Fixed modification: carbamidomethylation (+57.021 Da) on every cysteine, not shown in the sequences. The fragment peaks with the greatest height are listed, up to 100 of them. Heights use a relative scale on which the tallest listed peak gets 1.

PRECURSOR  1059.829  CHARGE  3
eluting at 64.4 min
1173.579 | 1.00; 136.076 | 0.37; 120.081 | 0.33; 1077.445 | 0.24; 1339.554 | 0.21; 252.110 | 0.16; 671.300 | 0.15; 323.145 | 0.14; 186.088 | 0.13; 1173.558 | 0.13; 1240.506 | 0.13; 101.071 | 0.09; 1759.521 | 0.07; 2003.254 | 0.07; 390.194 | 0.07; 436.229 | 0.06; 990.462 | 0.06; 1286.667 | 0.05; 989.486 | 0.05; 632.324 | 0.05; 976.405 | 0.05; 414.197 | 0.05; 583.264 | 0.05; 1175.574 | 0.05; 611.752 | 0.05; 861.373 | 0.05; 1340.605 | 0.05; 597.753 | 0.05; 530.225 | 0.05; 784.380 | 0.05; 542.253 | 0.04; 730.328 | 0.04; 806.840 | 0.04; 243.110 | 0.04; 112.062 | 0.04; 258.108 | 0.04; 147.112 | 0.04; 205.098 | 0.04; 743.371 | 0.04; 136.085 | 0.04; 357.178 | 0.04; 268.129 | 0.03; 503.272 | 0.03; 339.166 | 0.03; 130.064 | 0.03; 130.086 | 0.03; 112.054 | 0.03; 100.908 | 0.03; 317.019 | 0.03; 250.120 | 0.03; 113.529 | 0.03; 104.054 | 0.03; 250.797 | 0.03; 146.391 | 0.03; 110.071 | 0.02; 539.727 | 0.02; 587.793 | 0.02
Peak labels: 147.112 [y1 +K] | 390.194 [y3 +NE] | 632.324 [y5 +EI] | 989.486 [y8 +TQQ] | 1173.579 [y10 +PS] | 1286.667 [y11 +L] | 252.110 [b2 +NH] | 323.145 [b3 +A] | 436.229 [b4 +L] | 583.264 [b5 +M(+15.99)] | 730.328 [b6 +F] | 861.373 [b7 +M] | 976.405 [b8 +D] | 1077.445 [b9 +T] | 1240.506 [b10 +Y] | 130.086 [y1-NH3] | 530.225 [b9-H2O++] | 611.752 [b10-H2O++] | 186.088 [internal GQ] | 205.098 [internal FG] | 243.110 [internal GQG] | 258.108 [internal QE] | 339.166 [internal EIN-H2O] | 357.178 [internal EIN] | 414.197 [internal PSTQ] | 542.253 [internal PSTQQ] | 671.300 [internal PSTQQE] | 101.071 [Q immonium] | 104.054 [M immonium] | 110.071 [H immonium] | 120.081 [F immonium] | 136.076 [Y immonium]
Leading candidate: NHALM(+15.99)FMDTYVFGQGYLPSTQQEINEK
Est. probability: 0.99
Runners-up: none found
PTMs: oxidation on M5 | Molecular formula: C141H209N35O45S2 | Calculated mass: 3176.4583 Da | Intensity explained: 75% | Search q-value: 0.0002 | Stretches of unproven order: N1-H2, V11-Y16, P18-S19, T20-Q22, E23-I24, N25-E26

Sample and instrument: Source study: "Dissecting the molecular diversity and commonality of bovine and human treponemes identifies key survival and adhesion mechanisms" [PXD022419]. Sample conditions: organism: Treponema pedis; material: cell pellet. Protease for the digest: trypsin. The data come from Q Exactive.